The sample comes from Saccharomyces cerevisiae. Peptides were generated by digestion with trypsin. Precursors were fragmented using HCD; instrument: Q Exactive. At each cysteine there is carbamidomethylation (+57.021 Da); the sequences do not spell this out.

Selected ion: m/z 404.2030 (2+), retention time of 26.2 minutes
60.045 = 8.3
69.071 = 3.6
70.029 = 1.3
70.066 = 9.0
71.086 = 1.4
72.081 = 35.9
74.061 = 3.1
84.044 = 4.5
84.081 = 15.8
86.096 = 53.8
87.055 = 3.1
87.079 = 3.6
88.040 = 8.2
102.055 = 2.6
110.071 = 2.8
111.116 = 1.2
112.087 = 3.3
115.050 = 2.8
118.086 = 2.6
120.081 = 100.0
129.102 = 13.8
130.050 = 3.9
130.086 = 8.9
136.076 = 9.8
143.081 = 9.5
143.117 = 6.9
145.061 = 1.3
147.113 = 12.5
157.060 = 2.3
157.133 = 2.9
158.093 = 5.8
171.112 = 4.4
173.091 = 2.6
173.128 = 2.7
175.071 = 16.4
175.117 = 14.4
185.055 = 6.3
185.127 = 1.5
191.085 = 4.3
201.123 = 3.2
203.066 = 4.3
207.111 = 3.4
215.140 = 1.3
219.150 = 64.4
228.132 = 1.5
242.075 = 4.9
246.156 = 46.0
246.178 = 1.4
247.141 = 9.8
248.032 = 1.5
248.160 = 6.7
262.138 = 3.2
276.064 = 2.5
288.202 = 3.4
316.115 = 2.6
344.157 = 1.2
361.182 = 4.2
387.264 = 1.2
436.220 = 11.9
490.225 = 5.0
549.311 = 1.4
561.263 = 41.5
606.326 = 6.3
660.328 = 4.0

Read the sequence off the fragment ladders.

Precursor m/z 404.2030, charge 2+, neutral mass 806.391 Da.

Here is the y series, read from the C-terminus and starting from water plus a proton (19.018):
y1 175.117: +156.099 = R
y2 246.156: +71.039 = A
y3 361.182: +115.026 = D
y4 490.225: +129.043 = E
y5 561.263: +71.038 = A
y6 660.328: +99.065 = V
From the final y ion to the whole peptide (MH+): 147.07 = F

The peptide matched here is FVAEDAR; its mass is calculated as 806.392 Da.

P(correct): 0.99
What each peak is:
175.117: y1
246.156: y2
361.182: y3
490.225: y4
561.263: y5
660.328: y6
247.141: b2
158.093: y1-NH3
344.157: y3-NH3
219.150: a2
143.117: int(VA-CO)
171.112: int(VA)
316.115: int(AED)
72.081: imm. V
84.044: imm. E-H2O
88.040: imm. D
102.055: imm. E
112.087: imm. R-NH3
120.081: imm. F